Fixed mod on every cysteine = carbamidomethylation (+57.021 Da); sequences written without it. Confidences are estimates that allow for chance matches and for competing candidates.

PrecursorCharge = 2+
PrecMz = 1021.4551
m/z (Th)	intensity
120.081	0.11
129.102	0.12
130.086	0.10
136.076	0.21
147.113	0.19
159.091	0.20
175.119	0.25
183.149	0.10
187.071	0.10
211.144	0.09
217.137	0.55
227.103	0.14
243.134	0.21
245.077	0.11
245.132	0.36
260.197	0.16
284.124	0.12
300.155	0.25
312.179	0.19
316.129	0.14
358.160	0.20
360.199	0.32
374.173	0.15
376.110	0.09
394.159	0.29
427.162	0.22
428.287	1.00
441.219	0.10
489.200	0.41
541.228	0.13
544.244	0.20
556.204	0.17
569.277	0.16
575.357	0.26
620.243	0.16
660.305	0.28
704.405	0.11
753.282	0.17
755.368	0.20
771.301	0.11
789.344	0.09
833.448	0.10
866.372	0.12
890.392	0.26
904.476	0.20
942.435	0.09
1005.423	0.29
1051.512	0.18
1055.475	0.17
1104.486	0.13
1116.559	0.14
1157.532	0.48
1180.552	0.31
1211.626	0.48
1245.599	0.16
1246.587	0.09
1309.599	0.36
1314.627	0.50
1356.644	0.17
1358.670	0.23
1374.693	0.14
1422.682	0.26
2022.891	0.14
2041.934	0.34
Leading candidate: MLEDMLEEM[Oxidation]AEEFPALK
Assignment confidence: fairly high, 90%
Chemical formula: C88H140N18O31S3; Calculated monoisotopic mass: 2040.9094 Da; Mass error: -6.7 ppm; Matched intensity: 42%; Backbone bonds with an ion: 14 of 16; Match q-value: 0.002; Measured neutral mass: 2040.896 Da; Order not fixed by the main ion series: M1-L2, P14-A15
Peak assignments: 120.081 = imm(F); 129.102 = y1-H2O; 130.086 = y1-NH3; 147.113 = y1; 217.137 = a2; 245.132 = b2; 260.197 = y2; 358.160 = int(LED); 374.173 = b3; 428.287 = y4; 489.200 = b4; 575.357 = y5; 620.243 = b5; 704.405 = y6; 833.448 = y7; 890.392 = y15-H2O^2; 904.476 = y8; 1051.512 = y9; 1116.559 = y10-CH4SO; 1180.552 = y10; 1245.599 = y11-CH4SO; 1309.599 = y11; 1422.682 = y12

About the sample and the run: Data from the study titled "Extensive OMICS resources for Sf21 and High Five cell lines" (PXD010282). Species listed for the study: Spodoptera frugiperda and Trichoplusia ni. Sample details: strain: Sf21; material: cells; extract: tryptic peptides, high pH reversed-phase prefractionated; method: MaxQuant Andromeda peak list, HCD FTMS. Digestion: trypsin. Note that fragments of known charge are reported as if singly charged.